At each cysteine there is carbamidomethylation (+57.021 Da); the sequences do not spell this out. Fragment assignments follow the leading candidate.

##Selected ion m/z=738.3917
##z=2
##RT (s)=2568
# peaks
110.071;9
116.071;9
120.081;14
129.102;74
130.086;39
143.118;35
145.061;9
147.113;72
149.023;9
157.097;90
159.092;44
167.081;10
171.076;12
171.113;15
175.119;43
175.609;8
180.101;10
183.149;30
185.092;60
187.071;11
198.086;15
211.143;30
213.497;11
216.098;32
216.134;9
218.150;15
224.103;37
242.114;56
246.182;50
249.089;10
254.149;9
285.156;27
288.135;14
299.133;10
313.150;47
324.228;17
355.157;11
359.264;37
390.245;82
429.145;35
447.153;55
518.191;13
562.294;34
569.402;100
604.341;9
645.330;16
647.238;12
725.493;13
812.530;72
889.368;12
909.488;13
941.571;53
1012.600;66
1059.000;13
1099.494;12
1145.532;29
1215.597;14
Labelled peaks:
ion	m/z
y(1) +K	147.11
y(2) +V	246.18
y(3) +I	359.26
y(5) +PI	569.40
y(7) +GV	725.49
y(8) +S	812.53
y(9) +E	941.57
y(10) +A	1012.60
b(2) +QS	216.10
y(1)-H2O	129.10
y(1)-NH3	130.09
b(2)-H2O	198.09
b(3)-H2O	299.13
b(4)-NH3	447.15
b(5)-NH3	518.19
b(6)-NH3	647.24
b(9)-H2O	889.37
b(11)-H2O	1099.49
int. GVP	254.15
int. PII	324.23
Best candidate: QSTM(+15.99)AESGVPIIVK
ID confidence: 99%
PTMs: oxidation on M4 | Molecular formula: C63H110N16O22S | Theoretical neutral mass: 1474.7701 Da | Intensity explained: 45% | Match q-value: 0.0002 | Precursor neutral mass: 1474.769 Da

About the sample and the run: Organism: Microbacterium sp. The sample: strain: HG3. Digested with trypsin. Measured on Q Exactive HF.